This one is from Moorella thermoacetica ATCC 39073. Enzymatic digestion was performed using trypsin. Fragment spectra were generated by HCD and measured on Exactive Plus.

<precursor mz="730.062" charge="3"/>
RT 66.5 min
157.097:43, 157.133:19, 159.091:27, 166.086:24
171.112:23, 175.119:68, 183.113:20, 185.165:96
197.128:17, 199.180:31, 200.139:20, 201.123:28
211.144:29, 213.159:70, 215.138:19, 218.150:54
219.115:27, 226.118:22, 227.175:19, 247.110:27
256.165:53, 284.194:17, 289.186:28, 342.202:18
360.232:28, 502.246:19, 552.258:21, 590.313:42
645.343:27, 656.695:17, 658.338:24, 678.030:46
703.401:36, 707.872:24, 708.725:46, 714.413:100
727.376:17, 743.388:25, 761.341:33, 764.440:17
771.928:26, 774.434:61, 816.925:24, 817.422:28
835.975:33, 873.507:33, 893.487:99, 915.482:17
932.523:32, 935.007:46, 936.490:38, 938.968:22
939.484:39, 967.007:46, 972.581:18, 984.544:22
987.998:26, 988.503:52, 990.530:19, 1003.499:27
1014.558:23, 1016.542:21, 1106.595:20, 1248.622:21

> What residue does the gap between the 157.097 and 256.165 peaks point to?
Delta = 99.068; match: valine (V) (residue mass 99.068).

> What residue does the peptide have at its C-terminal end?
Lysine, written K.

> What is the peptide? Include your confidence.
  GVVM[+15.9949]N[+0.9840]KDARDIVVALTEAAAK, probability 99%

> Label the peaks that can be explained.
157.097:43 b_2, 157.133:19 n/a, 159.091:27 n/a, 166.086:24 n/a
171.112:23 internal-VA, 175.119:68 n/a, 183.113:20 n/a, 185.165:96 internal-IV-CO
197.128:17 internal-LT-H2O, 199.180:31 n/a, 200.139:20 y_2-H2O, 201.123:28 y_2-NH3
211.144:29 n/a, 213.159:70 internal-IV, 215.138:19 internal-LT, 218.150:54 y_2
219.115:27 internal-VM[+15.9949]-CO, 226.118:22 n/a, 227.175:19 n/a, 247.110:27 internal-VM[+15.9949]
256.165:53 b_3, 284.194:17 internal-VAL, 289.186:28 y_3, 342.202:18 n/a
360.232:28 n/a, 502.246:19 n/a, 552.258:21 b_10++, 590.313:42 y_6
645.343:27 n/a, 656.695:17 n/a, 658.338:24 b_12++, 678.030:46 y_19+++
703.401:36 y_7, 707.872:24 b_13++, 708.725:46 precursor-CH4SO+++, 714.413:100 y_14++
727.376:17 n/a, 743.388:25 b_14++, 761.341:33 b_7, 764.440:17 n/a
771.928:26 y_15++, 774.434:61 y_8, 816.925:24 n/a, 817.422:28 n/a
835.975:33 y_16++, 873.507:33 y_9, 893.487:99 y_17++, 915.482:17 n/a
932.523:32 n/a, 935.007:46 y_18-CH4SO++, 936.490:38 n/a, 938.968:22 n/a
939.484:39 n/a, 967.007:46 y_18++, 972.581:18 y_10, 984.544:22 y_19-CH4SO++
987.998:26 n/a, 988.503:52 n/a, 990.530:19 n/a, 1003.499:27 n/a
1014.558:23 n/a, 1016.542:21 y_19++, 1106.595:20 n/a, 1248.622:21 n/a